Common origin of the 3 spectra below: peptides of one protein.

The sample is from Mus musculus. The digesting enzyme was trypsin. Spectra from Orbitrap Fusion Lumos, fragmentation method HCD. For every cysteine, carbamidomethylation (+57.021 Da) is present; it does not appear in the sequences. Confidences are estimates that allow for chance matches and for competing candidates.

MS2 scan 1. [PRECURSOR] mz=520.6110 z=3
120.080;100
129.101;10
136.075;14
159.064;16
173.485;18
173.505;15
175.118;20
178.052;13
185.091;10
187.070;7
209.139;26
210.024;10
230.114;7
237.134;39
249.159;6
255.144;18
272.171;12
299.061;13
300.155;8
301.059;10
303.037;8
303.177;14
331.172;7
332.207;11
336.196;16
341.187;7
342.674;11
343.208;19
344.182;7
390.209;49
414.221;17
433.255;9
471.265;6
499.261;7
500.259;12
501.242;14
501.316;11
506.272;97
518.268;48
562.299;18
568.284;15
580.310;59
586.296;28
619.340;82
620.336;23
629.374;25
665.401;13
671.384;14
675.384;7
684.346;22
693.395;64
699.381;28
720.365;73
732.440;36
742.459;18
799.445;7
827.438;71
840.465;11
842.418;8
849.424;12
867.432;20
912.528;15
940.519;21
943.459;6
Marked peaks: 175.118 [y1 +R], 303.177 [y3 +GA], 390.209 [y4 +S], 518.268 [y5 +Q], 720.365 [y7 +TT], 867.432 [y8 +F], 237.134 [b2 +HV], 580.310 [b5 +ITE], 693.395 [b6 +L], 840.465 [b7 +F], 471.265 [b8^2 +T], 500.259 [y5-H2O], 501.242 [y5-NH3], 849.424 [y8-H2O], 332.207 [b3-H2O], 433.255 [b4-H2O], 562.299 [b5-H2O], 675.384 [b6-H2O], 684.346 [b13-H2O^2], 209.139 [a2], 665.401 [a6], 230.114 [TQ internal], 344.182 [ITE internal], 120.080 [Imm-F]
Matches:
* HVITELFTTQSGAR [0.99]

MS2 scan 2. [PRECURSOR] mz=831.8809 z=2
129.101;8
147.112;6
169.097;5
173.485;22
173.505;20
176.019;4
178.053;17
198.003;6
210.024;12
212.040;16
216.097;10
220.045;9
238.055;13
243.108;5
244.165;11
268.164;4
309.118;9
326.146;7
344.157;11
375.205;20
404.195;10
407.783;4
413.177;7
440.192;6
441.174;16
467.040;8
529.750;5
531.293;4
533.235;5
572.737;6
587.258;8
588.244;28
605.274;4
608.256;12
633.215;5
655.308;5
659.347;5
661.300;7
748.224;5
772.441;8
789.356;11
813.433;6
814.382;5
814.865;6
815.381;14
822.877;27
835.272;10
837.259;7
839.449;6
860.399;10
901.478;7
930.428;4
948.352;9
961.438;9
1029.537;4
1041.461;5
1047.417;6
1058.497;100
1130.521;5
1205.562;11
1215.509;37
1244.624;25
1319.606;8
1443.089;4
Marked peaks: 147.112 [y1 +K], 244.165 [y2 +P], 404.195 [y3 +C], 533.235 [y4 +E], 661.300 [y5 +Q], 789.356 [y6 +Q], 860.399 [y7 +A], 961.438 [y8 +T], 1058.497 [y9 +P], 529.750 [y9^2], 1205.562 [y10 +F], 1319.606 [y11 +N], 216.097 [b2 +QS], 344.157 [b3 +Q], 605.274 [b5 +NF], 1130.521 [b10], 129.101 [y1-H2O], 1041.461 [y9-NH3], 326.146 [b3-H2O], 440.192 [b4-H2O], 441.174 [b4-NH3], 587.258 [b5-H2O], 588.244 [b5-NH3], 822.877 [parent-H2O^2], 243.108 [QN internal], 655.308 [PTAQQE internal]
Matches:
* QSQNFPTAQQECPK [0.99]

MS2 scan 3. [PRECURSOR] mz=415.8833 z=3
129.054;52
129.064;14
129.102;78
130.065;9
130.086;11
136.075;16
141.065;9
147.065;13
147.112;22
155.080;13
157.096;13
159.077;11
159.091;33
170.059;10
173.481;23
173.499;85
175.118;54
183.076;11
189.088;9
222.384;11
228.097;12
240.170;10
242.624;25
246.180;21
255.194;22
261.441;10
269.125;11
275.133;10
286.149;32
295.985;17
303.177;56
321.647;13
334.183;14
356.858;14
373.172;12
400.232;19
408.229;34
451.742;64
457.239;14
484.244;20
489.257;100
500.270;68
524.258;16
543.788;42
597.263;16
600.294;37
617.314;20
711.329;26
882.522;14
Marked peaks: 175.118 [y1 +R], 303.177 [y2 +Q], 489.257 [y3 +W], 617.314 [y4 +Q], 129.102 [b2^2 +KK], 286.149 [y2-NH3], 240.170 [b2-NH3], 484.244 [b4-NH3], 242.624 [b4-NH3^2], 373.172 [KED internal], 159.091 [Imm-W]
Matches:
* KKEDQQWQR [0.99]

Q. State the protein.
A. Integrin alpha-X (Itgax, Q9QXH4).

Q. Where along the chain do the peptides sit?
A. QSQNFPTAQQECPK (135-148), HVITELFTTQSGAR (235-248), KKEDQQWQR (840-848).

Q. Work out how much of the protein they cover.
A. 3%, that is 37 of 1169 residues.